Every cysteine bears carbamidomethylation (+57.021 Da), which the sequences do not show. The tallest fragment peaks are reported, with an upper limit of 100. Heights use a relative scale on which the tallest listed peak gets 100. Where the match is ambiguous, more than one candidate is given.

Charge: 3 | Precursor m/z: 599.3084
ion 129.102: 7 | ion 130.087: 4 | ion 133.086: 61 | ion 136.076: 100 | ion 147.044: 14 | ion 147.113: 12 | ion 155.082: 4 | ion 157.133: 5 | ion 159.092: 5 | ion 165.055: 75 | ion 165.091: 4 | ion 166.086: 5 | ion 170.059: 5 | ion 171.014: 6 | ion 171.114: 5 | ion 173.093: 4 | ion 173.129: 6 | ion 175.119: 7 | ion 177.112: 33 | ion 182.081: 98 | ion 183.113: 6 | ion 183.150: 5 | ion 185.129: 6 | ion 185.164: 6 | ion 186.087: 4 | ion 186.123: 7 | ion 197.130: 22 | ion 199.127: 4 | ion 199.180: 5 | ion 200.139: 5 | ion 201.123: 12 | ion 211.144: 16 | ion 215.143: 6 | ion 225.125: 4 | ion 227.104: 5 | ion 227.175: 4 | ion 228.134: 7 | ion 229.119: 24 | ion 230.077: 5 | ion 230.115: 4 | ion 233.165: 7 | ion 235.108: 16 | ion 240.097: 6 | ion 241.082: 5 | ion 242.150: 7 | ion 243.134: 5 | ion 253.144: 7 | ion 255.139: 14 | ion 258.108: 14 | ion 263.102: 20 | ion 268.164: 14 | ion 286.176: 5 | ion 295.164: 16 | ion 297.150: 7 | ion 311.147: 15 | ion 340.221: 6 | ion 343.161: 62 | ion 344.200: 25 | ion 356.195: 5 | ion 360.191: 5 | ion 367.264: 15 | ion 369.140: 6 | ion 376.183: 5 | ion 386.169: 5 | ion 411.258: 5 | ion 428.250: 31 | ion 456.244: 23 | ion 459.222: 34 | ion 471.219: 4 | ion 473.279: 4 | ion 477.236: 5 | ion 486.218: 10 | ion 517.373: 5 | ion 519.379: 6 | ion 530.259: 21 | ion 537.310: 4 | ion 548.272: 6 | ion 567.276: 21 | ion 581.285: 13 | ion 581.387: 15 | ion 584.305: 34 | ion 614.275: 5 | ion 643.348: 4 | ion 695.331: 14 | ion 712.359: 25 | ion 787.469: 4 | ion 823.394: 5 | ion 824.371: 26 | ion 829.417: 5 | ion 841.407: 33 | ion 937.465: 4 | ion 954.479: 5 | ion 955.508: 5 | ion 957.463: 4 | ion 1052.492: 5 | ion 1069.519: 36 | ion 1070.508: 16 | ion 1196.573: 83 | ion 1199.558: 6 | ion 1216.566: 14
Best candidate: LDNLQQEIDFLTALY
Confidence: 99%
Modifications: none
Chemical formula: C82H126N18O27
Calculated mass: 1794.9040 Da
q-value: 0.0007
Protein: Keratin, type II cytoskeletal 1 (KRT1, P04264)
Residues: 305-319
Organism: Homo sapiens
Residues whose order the peaks leave open: L1-D2, L11-A13
Assignments: immonium Y (136.076) | y_1 (182.081) | a_2 (201.123) | b_2 (229.119) | internal-LTA-H2O (268.164) | internal-LTA (286.176) | y_2 (295.164) | b_3 (343.161) | internal-NLQ (356.195) | internal-IDF (376.183) | internal-QQE (386.169) | a_4 (428.250) | b_4 (456.244) | internal-DNLQ (471.219) | internal-DFLT (477.236) | internal-QEID (486.218) | b_5-NH3 (567.276) | b_5 (584.305) | b_6-NH3 (695.331) | b_6 (712.359) | b_7-H2O (823.394) | b_7-NH3 (824.371) | b_7 (841.407) | b_8-NH3 (937.465) | b_8 (954.479) | y_8 (955.508) | b_9-NH3 (1052.492) | b_9 (1069.519) | b_10-NH3 (1199.558) | b_10 (1216.566)

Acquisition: Organism of origin: Sordaria macrospora. Conditions of this sample: material: mycelium; medium: biomalt maize medium (BMM), liquid; time: 3 days growth; extract: anti-TagRFP-T pulldown, in-gel tryptic digest. The peptides result from digestion with trypsin. For these measurements the instrument was Q Exactive HF. Fragment peaks have been charge-reduced to 1+ wherever their charge could be determined.